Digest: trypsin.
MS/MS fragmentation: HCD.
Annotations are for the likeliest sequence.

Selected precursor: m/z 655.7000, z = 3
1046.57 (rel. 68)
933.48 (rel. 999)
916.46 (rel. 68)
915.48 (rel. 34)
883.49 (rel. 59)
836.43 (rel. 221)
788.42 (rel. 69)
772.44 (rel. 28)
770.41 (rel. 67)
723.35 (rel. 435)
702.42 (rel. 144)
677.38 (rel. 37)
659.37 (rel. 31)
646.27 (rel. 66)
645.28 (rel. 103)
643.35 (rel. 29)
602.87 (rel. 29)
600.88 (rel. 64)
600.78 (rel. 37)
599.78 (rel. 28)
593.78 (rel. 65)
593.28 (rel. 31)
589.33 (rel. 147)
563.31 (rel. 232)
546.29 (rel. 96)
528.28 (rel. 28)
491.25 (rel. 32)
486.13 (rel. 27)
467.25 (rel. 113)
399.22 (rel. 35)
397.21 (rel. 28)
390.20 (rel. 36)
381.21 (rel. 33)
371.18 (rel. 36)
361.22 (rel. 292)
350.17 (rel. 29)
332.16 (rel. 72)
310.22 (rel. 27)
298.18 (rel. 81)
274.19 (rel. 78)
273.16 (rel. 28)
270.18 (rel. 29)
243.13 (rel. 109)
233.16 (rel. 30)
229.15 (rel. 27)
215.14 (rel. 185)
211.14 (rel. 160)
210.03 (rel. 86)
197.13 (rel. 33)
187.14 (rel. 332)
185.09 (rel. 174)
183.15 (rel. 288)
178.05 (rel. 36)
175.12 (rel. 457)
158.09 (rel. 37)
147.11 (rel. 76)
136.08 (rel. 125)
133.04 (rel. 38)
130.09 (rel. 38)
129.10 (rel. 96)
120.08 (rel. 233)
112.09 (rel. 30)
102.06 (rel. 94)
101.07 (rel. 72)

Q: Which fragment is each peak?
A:
933.48: y(8)
175.12: y(1)
723.35: y(6)
187.14: a(2)
183.15: int(LP-CO)
120.08: immonium F
563.31: y(5)
836.43: y(7)
215.14: b(2)
211.14: int(LP)
467.25: y(8)^2
243.13: int(IE)
546.29: b(5)-H2O
102.06: immonium E
298.18: b(3)-H2O
332.16: int(TTF-H2O)
788.42: b(7)-H2O
1046.57: y(9)
916.46: y(8)-NH3
133.04: immonium C(cam)
677.38: b(6)
158.09: y(1)-NH3
371.18: int(PLC[Carbamidomethyl])
390.20: int(FIE)
399.22: b(4)-H2O
915.48: y(8)-H2O
197.13: b(2)-H2O
491.25: int(TFIE)
659.37: b(6)-H2O
112.09: immonium R-NH3
350.17: int(TTF)
273.16: y(5)-H2O^2

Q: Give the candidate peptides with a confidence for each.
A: TLTTFIELLPLC[Carbamidomethyl]SSTLR (good, 90%)

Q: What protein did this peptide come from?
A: Leucine-rich repeat-containing protein 71 (LRRC71, Q8N4P6), residues 182 to 198.

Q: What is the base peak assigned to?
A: Ion: y(8). m/z: 933.48. Corresponds to the last 8 residues (PLCSSTLR), charge 1+.

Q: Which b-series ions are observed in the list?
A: b2 and b6.